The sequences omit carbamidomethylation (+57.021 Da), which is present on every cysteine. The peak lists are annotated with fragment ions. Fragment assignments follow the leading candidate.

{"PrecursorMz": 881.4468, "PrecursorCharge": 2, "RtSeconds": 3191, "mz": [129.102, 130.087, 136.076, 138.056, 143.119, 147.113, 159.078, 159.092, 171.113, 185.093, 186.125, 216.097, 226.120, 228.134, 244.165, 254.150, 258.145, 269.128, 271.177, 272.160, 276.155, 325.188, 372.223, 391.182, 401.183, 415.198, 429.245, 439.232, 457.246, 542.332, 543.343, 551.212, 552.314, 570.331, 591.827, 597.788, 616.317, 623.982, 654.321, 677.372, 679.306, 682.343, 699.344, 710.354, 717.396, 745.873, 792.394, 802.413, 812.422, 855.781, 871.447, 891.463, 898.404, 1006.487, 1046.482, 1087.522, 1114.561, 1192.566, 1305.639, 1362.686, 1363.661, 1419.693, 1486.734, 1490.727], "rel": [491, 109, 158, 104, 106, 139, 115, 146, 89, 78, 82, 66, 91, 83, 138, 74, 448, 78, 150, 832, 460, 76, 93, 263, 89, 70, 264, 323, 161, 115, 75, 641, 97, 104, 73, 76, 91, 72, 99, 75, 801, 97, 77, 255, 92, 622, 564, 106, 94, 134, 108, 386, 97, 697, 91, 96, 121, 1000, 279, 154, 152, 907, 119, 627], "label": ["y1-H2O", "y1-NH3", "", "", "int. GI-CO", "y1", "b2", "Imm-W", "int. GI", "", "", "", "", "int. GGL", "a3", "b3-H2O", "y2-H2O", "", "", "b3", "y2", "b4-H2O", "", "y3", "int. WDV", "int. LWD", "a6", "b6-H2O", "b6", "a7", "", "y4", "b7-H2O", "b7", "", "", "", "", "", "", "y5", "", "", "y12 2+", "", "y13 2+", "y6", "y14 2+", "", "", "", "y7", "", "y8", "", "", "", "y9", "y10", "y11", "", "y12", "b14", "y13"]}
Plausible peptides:
1. TGIAGGLWDVLKCDEK [confident]
Theoretical neutral mass: 1760.8767 Da
Error: +1.3 ppm
Share of listed intensity explained: 82%
Precursor neutral mass: 1760.879 Da
Order taken from the database: T1-G2

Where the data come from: The sample originates from Homo sapiens. The study asks which proteins human primary monocyte-derived macrophages secrete in extracellular vesicles during influenza A virus infection. Vesicles were isolated from macrophage culture supernatants and analysed by LC-MS/MS. Extracellular vesicles isolated from macrophage culture supernatants, digested and analysed by LC-MS/MS on a Q Exactive. Experimental condition: material: extracellular vesicles from monocyte-derived macrophages. Proteolytic enzyme: trypsin. MS2 fragmentation method: HCD.